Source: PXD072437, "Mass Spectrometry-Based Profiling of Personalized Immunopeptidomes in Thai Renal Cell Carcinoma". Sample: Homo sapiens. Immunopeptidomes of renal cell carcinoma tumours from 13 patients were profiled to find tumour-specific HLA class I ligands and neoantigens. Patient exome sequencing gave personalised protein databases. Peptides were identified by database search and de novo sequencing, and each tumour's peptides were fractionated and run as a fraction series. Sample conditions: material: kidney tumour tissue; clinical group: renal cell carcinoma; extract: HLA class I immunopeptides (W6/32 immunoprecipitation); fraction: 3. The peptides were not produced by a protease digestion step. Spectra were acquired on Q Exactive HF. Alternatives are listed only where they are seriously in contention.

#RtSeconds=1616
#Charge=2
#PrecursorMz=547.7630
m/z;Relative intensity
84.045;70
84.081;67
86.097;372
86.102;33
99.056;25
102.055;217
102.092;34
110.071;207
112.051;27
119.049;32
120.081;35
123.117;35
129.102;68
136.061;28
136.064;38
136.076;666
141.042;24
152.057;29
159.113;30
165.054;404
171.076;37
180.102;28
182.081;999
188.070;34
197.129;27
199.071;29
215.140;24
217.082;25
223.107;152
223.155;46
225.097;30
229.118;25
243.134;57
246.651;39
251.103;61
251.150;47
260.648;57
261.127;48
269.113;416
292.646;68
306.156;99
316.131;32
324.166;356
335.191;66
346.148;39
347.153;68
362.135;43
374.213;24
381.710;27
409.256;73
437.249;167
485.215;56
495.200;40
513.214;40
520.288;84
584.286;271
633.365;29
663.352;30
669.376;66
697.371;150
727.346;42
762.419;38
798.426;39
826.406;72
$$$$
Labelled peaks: 182.081: y1, 269.113: y2, 324.166: b3, 437.249: b4, 584.286: b5, 292.646: b5^2, 697.371: b6, 826.406: b7, 251.103: y2-H2O, 306.156: b3-H2O, 520.288: b5-CH4SO, 762.419: b7-CH4SO, 159.113: a2, 409.256: a4, 669.376: a6, 199.071: ES-H2O internal, 215.140: LE-CO internal, 217.082: ES internal, 223.155: HI-CO internal, 225.097: SH internal, 243.134: LE internal, 251.150: HI internal, 261.127: IM(ox) internal, 374.213: IM(ox)L internal, 485.215: SHIM(ox) internal, 84.045: imm. E-H2O, 86.097: imm. L/I, 102.055: imm. E, 110.071: imm. H, 136.076: imm. Y
Match: VSHIM(ox)LESY
Match probability: 99%
PTMs: oxidation on M5
Formula: C48H75N11O16S
Bonds covered: 6 of 8
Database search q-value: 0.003
Protein: COP9 signalosome complex subunit 3 (COPS3, Q9UNS2)
Protein's organism: Homo sapiens